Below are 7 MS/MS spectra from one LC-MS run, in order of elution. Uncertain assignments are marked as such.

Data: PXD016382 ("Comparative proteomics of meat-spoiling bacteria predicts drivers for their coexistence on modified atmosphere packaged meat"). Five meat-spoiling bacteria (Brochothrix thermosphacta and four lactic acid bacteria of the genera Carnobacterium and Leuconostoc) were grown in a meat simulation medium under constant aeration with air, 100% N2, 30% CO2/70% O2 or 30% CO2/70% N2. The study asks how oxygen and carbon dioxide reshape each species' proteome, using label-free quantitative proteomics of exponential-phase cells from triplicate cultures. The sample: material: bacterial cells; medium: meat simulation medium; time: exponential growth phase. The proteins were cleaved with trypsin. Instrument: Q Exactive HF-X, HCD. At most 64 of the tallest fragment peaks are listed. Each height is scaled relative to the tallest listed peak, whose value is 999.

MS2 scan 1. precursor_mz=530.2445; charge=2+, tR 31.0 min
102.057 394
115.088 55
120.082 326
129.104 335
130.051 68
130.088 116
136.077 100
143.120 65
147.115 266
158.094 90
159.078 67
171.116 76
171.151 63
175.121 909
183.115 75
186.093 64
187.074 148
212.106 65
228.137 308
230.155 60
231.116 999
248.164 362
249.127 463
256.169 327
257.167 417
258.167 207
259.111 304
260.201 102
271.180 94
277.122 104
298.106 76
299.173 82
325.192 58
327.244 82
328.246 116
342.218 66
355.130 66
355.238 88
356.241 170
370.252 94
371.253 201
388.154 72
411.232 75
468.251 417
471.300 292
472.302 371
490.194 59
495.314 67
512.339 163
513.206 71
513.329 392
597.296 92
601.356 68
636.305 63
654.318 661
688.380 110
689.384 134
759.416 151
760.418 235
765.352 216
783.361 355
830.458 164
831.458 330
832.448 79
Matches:
#1 EFEGEGYTK 0.99
Modifications: none
Monoisotopic mass: 1058.4557 Da
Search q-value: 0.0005
Peak annotations:
  654.318 y6
  249.127 a2
  468.251 y4
  102.057 a1
  248.164 y2
  783.361 y7
  129.104 y1-18
  120.082 immonium F
  259.111 b2-18
  147.115 y1
  765.352 y7-18
  130.088 y1-17
  277.122 b2
  136.077 immonium Y
  597.296 y5
  411.232 y3
  388.154 b3-18
  636.305 y6-18
  230.155 y2-18

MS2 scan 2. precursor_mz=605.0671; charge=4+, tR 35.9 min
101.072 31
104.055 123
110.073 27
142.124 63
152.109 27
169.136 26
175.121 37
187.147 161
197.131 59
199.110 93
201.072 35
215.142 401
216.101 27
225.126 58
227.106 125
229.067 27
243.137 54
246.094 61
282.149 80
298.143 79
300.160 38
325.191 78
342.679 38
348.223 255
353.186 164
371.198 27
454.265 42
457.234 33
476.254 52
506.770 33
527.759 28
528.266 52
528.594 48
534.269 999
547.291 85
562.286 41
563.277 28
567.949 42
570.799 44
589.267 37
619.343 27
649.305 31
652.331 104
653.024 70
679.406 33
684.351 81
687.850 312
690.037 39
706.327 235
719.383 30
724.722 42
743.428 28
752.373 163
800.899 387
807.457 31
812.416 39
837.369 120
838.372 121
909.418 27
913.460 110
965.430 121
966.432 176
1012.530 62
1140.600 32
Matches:
#1 MNSQTNQQQSHLLPDGRPIPR 0.90
Modifications: none
Monoisotopic mass: 2416.2030 Da
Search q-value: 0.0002
Peak annotations:
  348.223 y6^2+
  104.055 immonium M
  653.024 y17^3+
  246.094 b2
  454.265 y8^2+
  724.722 y19^3+
  175.121 y1
  807.457 y14^2+
  101.072 immonium Q
  743.428 y13^2+
  619.343 y16^3+
  229.067 b2-17
  110.073 immonium H
Probable co-eluting peptide: EIGAMGADNMAK/2 at m/z 604.28, with b2 243.137, b3 300.160, b4 371.198, y6 649.305, y7 706.327, y8 837.369, y10 965.430

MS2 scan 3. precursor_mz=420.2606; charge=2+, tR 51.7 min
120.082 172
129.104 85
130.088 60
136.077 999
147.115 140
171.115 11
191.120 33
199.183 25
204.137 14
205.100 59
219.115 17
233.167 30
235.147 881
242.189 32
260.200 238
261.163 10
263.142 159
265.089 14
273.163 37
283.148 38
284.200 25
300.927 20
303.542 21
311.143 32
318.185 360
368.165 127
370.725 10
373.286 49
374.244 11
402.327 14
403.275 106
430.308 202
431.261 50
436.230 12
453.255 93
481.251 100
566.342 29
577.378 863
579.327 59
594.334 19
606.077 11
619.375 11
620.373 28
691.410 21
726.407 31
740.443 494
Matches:
#1 VYFGLIK 0.99
Modifications: none
Monoisotopic mass: 838.4953 Da
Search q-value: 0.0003
Peak annotations:
  136.077 immonium Y
  235.147 a2
  577.378 y5
  740.443 y6
  318.185 internal FGL
  260.200 y2
  430.308 y4
  120.082 immonium F
  263.142 b2
  147.115 y1
  368.165 internal YFG
  481.251 internal YFGL
  129.104 y1-18
  130.088 y1-17
  205.100 internal FG
  373.286 y3
  283.148 internal YF-28
  311.143 internal YF
  242.189 y2-18
  284.200 internal GLI
  171.115 internal GL
  370.725 y6^2+

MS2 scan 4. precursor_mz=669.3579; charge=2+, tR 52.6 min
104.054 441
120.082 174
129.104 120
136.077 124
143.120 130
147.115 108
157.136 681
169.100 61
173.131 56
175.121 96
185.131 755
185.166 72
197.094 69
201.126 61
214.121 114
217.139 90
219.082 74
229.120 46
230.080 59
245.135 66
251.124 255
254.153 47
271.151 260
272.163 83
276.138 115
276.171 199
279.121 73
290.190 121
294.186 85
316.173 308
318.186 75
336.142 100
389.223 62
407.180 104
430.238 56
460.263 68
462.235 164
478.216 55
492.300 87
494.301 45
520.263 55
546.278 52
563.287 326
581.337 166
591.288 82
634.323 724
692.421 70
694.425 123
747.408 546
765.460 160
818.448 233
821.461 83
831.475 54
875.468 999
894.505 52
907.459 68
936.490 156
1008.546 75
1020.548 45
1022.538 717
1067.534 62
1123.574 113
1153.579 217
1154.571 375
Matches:
#1 ALMFGAIATGETR 0.99
Modifications: none
Monoisotopic mass: 1336.6809 Da
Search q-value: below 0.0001
Protein match: 3-phosphoshikimate 1-carboxyvinyltransferase (aroA, A0ABM9V0U9)
Residues: 28-40
Protein's organism: Leuconostoc gasicomitatum
Peak annotations:
  875.468 y9
  185.131 b2
  634.323 y6
  1022.538 y10
  157.136 a2
  747.408 y7
  104.054 immonium M
  563.287 y5
  316.173 b3
  251.124 internal MF-28
  818.448 y8
  1153.579 y11
  276.171 y2
  120.082 immonium F
  462.235 y4
  276.138 internal FGA
  407.180 internal MFGA
  336.142 internal MFG
  175.121 y1
  217.139 internal LM-28
  279.121 internal MF
  245.135 internal LM
  389.223 internal FGAI
  520.263 b5
Probable co-eluting peptide: AISMDETVGFIR/2 at m/z 669.85, with b3 272.163, y4 492.300, y6 692.421, y7 821.461, y8 936.490, y9 1067.534, y10 1154.571

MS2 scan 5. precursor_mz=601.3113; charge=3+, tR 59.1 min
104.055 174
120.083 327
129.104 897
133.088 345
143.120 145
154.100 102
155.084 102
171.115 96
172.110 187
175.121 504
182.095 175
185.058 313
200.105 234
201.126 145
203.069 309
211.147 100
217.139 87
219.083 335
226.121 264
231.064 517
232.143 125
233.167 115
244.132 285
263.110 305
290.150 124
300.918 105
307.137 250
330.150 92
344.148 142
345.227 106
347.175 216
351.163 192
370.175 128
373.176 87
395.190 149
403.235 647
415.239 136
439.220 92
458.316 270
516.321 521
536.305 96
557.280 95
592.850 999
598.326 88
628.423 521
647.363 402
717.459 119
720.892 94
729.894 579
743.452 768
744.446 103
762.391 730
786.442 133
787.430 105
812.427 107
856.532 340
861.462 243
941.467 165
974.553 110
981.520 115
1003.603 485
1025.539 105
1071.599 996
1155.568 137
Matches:
#1 DDLGSDKPIVDMILDR 0.99
Modifications: none
Monoisotopic mass: 1800.8928 Da
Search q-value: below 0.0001
Peak annotations:
  1071.599 y9
  762.391 y6
  403.235 y3
  729.894 y13^2+
  516.321 y4
  231.064 b2
  175.121 y1
  647.363 y5
  203.069 a2
  861.462 y7
  104.055 immonium M
  941.467 b9
  344.148 b3
  1155.568 b11
  786.442 y14^2+
  290.150 y2
  974.553 y8
  536.305 y9^2+
  720.892 y13-18^2+
  373.176 internal DLGS
Probable co-eluting peptide: QAFIDGILLGR/2 at m/z 601.86, with b2 200.105, y2 232.143, y3 345.227, b3 347.175, y4 458.316, y6 628.423, y7 743.452, y8 856.532, y9 1003.603

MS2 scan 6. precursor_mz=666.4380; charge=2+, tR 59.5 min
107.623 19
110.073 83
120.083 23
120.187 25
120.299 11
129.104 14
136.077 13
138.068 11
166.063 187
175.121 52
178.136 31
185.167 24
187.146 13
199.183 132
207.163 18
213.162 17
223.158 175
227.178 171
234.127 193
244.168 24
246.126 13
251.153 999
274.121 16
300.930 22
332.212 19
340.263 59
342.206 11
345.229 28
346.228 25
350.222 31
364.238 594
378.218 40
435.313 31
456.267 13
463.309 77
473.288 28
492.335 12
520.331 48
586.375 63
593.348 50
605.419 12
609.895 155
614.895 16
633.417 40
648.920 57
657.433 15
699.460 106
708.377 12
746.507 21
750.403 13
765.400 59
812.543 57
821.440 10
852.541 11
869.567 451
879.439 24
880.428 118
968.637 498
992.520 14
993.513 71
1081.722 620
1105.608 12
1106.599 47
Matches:
#1 LHLVGILLQGLR 0.99
Modifications: none
Monoisotopic mass: 1330.8449 Da
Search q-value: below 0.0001
Peak annotations:
  251.153 b2
  1081.722 y10
  364.238 b3
  968.637 y9
  869.567 y8
  223.158 a2
  227.178 internal IL
  609.895 y11^2+
  199.183 internal IL-28
  699.460 y6
  110.073 immonium H
  463.309 b4
  586.375 y5
  340.263 internal ILL
  812.543 y7
  175.121 y1
  520.331 b5
  633.417 b6
  435.313 a4
  350.222 internal HLV
  473.288 y4
  345.229 y3
  346.228 b3-18
  185.167 internal LV-28
  746.507 b7
  213.162 internal LV
  657.433 precursor-18^2+
  456.267 y4-17
  492.335 a5
  605.419 a6
  852.541 y8-17

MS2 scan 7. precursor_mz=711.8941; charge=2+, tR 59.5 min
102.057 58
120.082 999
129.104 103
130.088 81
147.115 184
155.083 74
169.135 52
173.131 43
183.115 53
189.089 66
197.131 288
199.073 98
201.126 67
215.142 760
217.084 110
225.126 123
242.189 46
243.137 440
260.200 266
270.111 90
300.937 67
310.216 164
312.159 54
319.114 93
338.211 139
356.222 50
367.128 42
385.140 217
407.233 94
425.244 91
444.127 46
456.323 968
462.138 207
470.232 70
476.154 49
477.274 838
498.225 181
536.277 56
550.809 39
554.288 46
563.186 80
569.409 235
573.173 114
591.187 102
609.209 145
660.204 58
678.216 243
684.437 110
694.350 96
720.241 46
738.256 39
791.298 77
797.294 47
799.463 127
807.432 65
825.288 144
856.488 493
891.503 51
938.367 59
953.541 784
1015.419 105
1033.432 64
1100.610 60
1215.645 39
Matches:
#1 GDLFVVFQVSPSK 0.60
#2 other 0.40
Peak annotations:
  120.082 immonium F
  147.115 y1
  130.088 y1-17
  891.503 y8